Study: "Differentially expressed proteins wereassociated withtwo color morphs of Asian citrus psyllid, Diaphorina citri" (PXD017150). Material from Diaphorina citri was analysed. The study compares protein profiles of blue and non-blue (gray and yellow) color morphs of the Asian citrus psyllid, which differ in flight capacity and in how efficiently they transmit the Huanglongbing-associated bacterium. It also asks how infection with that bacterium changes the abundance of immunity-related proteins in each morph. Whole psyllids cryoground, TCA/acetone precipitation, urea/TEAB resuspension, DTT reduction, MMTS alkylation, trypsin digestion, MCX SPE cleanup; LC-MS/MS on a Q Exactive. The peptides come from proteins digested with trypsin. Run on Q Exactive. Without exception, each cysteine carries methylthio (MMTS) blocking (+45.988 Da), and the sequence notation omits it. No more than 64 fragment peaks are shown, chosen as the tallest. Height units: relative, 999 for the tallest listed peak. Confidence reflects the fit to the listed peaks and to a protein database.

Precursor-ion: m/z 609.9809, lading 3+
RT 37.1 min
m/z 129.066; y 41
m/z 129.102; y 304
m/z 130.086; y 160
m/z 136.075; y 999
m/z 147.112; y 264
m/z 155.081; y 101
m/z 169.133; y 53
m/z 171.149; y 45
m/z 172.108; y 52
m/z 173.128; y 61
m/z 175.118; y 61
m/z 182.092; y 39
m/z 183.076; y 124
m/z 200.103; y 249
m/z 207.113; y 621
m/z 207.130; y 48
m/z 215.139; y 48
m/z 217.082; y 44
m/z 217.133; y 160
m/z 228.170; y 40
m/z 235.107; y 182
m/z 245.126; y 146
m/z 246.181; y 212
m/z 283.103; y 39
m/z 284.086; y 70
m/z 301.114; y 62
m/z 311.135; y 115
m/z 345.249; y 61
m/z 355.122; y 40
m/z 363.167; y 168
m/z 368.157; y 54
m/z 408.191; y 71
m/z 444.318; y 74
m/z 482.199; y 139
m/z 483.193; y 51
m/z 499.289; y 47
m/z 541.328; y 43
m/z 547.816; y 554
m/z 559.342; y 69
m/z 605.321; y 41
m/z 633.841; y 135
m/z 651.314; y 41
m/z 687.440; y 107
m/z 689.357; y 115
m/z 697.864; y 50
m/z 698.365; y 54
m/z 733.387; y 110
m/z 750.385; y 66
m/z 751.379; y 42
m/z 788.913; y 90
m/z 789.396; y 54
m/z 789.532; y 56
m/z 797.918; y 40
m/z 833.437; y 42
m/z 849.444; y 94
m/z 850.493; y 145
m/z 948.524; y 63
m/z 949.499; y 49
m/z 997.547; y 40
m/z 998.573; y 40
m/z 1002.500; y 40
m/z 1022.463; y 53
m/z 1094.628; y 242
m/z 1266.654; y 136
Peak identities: y1 +K = 147.112 | y2 +V = 246.181 | y3 +V = 345.249 | y3(2+) = 173.128 | y4 +V = 444.318 | y5 +D = 559.342 | y6 +K = 687.440 | y7 +Y = 850.493 | y8(2+) +F = 499.289 | y9 +P = 1094.628 | y9(2+) = 547.816 | y10(2+) +D = 605.321 | y11 +G = 1266.654 | y11(2+) = 633.841 | y12(2+) +Q = 697.864 | y13(2+) +A = 733.387 | b2 +YA = 235.107 | b3 +Q = 363.167 | y1-18 = 129.102 | y1-17 = 130.086 | y2-18 = 228.170 | y5-18 = 541.328 | y12-17(2+) = 689.357 | y14-17(2+) = 788.913 | a2 = 207.113 | internal-AQ-28 = 172.108 | internal-AQ = 200.103 | internal-PF-28 = 217.133 | internal-PF = 245.126 | internal-QGD = 301.114 | internal-PFY = 408.191 | internal-PFYKD = 651.314 | internal-PFYKDV = 750.385 | imm(Y) = 136.075 | y12(2+) 13C = 698.365
Top candidate: YAQAQGDPFYKDVVVK, 99%
Molecular formula: C85H126N20O25
Protein match: Uncharacterized protein LOC103518002 (LOC103518002, A0A1S3DGN0)
Location: 44-59
Organism: Diaphorina citri